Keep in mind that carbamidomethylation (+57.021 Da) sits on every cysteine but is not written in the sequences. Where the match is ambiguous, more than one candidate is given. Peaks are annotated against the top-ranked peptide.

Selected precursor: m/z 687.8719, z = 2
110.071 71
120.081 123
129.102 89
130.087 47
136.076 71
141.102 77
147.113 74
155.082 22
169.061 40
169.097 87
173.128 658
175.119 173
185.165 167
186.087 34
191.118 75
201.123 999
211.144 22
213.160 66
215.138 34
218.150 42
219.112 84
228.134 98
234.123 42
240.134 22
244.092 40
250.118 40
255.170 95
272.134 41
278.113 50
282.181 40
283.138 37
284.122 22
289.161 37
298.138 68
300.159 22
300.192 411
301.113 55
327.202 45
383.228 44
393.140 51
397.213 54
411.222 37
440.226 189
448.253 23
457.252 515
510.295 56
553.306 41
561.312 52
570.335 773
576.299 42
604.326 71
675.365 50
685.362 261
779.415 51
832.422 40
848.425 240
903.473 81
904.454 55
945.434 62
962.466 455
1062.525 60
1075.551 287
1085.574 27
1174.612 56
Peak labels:
175.119  y1 +R
289.161  y2 +N
457.252  y4 +PA
570.335  y5 +L
685.362  y6 +D
848.425  y7 +Y
962.466  y8 +N
1075.551  y9 +I
1174.612  y10 +V
201.123  b2 +SL
300.192  b3 +V
272.134  y2-NH3
440.226  y4-NH3
553.306  y5-NH3
945.434  y8-NH3
282.181  b3-H2O
510.295  b5-NH3
173.128  a2
141.102  internal-PA-CO
169.097  internal-PA
185.165  internal-LV-CO
186.087  internal-AN
211.144  internal-LP
213.160  internal-LV
228.134  internal-IN
250.118  internal-NY-CO
278.113  internal-NY
283.138  internal-PAN
327.202  internal-VIN
393.140  internal-NYD
136.076  Imm-Y
Sequences that fit:
1) SLVINYDLPANR, probability 99%
Modifications: none; Formula: C61H99N17O19; Theoretical neutral mass: 1373.7303 Da; Bond coverage: 9 of 11; Species: Neurospora crassa; Observed mass: 1373.729 Da; Peptide ends: one end was not made by the enzyme; Order taken from the database: S1-L2, P9-A10

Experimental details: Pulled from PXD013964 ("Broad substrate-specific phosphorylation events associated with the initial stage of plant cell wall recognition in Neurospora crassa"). Taxonomy: Neurospora crassa. The sample: strain: FGSC 2489; genotype: wild type; medium: Vogel's salts, pre-grown on 2% sucrose; treatment: glucomannodextrins; dose: 2 mM; time: 2 minute. Cleavage enzyme: trypsin. What were the spectra measured on? Q Exactive.